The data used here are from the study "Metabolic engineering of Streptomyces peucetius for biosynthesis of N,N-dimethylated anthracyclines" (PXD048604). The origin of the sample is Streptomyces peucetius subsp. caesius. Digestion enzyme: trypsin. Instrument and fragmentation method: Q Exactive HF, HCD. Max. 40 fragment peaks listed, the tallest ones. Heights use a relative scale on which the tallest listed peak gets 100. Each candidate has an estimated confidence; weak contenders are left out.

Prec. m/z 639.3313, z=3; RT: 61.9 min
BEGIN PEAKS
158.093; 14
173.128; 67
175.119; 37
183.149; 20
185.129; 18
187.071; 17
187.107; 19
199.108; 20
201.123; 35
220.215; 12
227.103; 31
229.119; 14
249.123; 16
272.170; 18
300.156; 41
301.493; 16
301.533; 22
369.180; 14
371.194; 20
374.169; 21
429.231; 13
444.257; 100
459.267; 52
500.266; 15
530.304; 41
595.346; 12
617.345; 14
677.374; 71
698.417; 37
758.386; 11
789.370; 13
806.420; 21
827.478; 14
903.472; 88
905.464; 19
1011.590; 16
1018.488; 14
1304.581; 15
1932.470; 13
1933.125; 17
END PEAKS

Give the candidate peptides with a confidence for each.
TVIDALADVDPEFAGQVR (near certain, 99%)

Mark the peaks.
175.119 y1, 459.267 y4, 530.304 y5, 677.374 y6, 806.420 y7, 903.472 y8, 1018.488 y9, 201.123 b2, 429.231 b4, 500.266 b5, 158.093 y1-NH3, 595.346 b6-H2O, 173.128 a2, 185.129 int AL, 187.071 int DA, 199.108 int PE-CO, 227.103 int PE, 229.119 int ID, 300.156 int IDA, 371.194 int DALA, 374.169 int PEF